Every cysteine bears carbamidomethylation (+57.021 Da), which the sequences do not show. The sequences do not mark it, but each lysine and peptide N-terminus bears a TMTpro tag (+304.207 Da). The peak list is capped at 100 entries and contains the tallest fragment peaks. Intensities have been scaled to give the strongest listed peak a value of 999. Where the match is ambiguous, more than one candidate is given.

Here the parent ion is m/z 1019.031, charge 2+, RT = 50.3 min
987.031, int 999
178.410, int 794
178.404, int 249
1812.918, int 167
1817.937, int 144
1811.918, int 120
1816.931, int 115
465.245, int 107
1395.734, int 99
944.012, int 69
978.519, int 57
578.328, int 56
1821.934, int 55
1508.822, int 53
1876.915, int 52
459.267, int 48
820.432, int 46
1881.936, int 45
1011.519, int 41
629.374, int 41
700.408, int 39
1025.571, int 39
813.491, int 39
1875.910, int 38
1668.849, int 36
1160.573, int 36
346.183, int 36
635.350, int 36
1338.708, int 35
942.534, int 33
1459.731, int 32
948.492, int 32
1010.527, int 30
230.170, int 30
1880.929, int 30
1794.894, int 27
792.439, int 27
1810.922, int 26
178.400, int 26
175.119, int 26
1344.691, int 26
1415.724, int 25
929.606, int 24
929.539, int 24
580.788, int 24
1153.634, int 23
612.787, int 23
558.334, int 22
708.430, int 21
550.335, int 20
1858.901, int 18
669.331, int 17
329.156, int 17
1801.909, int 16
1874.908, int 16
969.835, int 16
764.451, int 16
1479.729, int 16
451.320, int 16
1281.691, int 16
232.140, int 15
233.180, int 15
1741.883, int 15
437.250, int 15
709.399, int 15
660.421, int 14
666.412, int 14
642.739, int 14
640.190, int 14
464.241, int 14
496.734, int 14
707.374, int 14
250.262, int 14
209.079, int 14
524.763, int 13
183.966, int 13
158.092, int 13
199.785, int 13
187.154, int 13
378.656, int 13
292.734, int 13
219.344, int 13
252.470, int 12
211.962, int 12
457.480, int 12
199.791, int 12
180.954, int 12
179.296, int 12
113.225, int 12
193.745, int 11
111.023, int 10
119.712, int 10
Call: CLGGQQM(+15.99)ELAAVINGR
Assignment confidence: 90%
Close rivals: none in contention
Formula: C78[13C]7H146N24[15N]2O27S2
Calculated monoisotopic mass: 2036.0468 Da
Bond coverage: 14 of 15
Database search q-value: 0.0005
Source protein: Large proline-rich protein BAG6 (BAG6, P46379)
Protein positions: 883-898
Protein's organism: Homo sapiens
Observed mass: 2036.047 Da
Residues whose order the peaks leave open: G4-Q5
Peak assignments: y1-NH3 = 158.092, y1 = 175.119, y2 = 232.140, y3-NH3 = 329.156, y3 = 346.183, a1 = 437.250, y4 = 459.267, b1 = 465.245, a2 = 550.335, y5 = 558.334, b2 = 578.328, y6 = 629.374, b3 = 635.350, y7 = 700.408, a5 = 792.439, y8 = 813.491, b5 = 820.432, y9 = 942.534, b6 = 948.492, precursor-CH4SO++ = 987.031, precursor-NH3++ = 1010.527, y10-CH4SO = 1025.571, y11-CH4SO = 1153.634, b8-CH4SO = 1160.573, y12-CH4SO = 1281.691, y13-CH4SO = 1338.708, b10-CH4SO = 1344.691, y14-CH4SO = 1395.734, b11-CH4SO = 1415.724, y14 = 1459.731, b11 = 1479.729, y15-CH4SO = 1508.822

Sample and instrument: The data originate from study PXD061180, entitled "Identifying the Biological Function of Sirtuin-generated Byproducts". The sample was taken from Homo sapiens. Conditions of this sample: strain: HCT116; material: cell lysate; extract: soluble fraction after 48-58 °C heat gradient; multiplexed treatments: water control, O-acetyl-ADP-ribose, ADP-ribose, nicotinamide, NAD, AMP (1 mM each). The proteins were cleaved with trypsin. Fragmentation was carried out by HCD, with Orbitrap Fusion Lumos as the instrument.